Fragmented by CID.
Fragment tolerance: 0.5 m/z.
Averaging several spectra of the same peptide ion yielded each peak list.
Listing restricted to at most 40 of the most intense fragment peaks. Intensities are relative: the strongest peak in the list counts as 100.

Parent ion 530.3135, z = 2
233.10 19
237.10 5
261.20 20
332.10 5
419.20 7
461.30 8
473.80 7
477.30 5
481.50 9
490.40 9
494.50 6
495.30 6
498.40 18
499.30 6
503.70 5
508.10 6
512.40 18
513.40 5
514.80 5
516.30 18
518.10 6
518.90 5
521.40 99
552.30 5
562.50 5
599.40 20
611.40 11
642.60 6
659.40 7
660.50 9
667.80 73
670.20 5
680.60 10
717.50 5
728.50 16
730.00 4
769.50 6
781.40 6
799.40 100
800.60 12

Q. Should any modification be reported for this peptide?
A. No, there is none to report.

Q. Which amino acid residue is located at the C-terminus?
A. It is arginine (R).

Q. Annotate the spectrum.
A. a2 233.10; b2 261.20; b3 332.10; b4 461.30; y8++ 473.80; y4 498.40; y4 isotope 499.30; precursor-H2O++ 521.40; y5 599.40; b6 659.40; y6 728.50; y7 799.40; y7 isotope 800.60

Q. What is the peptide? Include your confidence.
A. IFAETPLIR (almost certain)

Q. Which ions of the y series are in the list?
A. y4, y5, y6, y7 and y8.

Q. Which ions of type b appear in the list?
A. b2, b3, b4 and b6.